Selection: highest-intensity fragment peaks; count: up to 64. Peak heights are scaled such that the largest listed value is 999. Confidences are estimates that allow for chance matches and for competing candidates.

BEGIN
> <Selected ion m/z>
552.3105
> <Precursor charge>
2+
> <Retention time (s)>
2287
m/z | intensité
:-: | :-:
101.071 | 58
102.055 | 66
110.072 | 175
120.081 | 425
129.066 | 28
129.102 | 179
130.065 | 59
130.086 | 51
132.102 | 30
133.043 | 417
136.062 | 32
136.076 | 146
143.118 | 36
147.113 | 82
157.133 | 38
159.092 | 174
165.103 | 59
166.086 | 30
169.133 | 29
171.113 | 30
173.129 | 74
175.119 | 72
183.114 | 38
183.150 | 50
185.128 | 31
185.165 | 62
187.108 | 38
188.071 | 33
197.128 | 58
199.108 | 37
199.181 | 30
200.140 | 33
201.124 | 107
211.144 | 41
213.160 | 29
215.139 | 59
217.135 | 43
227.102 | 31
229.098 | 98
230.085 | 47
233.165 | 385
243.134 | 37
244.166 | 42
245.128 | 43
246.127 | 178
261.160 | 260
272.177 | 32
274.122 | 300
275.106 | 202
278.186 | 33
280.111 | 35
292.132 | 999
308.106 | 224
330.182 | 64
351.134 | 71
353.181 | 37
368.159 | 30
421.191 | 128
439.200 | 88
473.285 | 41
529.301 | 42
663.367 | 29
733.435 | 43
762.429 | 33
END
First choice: PPFVLSTQSK
Confidence: outside chance
Observed mass: 1102.606 Da
Assigned peaks: [(120.081, "Imm-F"), (129.102, "y1-H2O"), (147.113, "y1"), (101.071, "Imm-Q"), (130.086, "y1-NH3"), (762.429, "y7"), (663.367, "y6")]

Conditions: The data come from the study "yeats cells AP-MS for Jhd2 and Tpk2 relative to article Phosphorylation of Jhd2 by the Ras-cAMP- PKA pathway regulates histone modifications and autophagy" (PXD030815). Sample species: Saccharomyces cerevisiae. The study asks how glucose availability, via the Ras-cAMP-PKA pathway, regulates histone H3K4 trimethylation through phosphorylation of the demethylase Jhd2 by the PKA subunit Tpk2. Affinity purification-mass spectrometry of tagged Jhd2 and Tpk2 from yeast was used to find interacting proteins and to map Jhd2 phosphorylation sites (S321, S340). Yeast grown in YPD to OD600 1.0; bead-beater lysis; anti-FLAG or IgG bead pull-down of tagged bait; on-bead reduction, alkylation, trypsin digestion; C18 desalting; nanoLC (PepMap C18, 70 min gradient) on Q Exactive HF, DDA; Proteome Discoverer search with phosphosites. Sample conditions: material: affinity-purified protein complexes from cell lysate; medium: YPD rich medium; time: grown to OD600 1.0; extract: anti-FLAG or IgG bead affinity purification, on-bead trypsin digest. The sample was digested using trypsin. The instrument was Q Exactive HF, and the fragmentation method was HCD.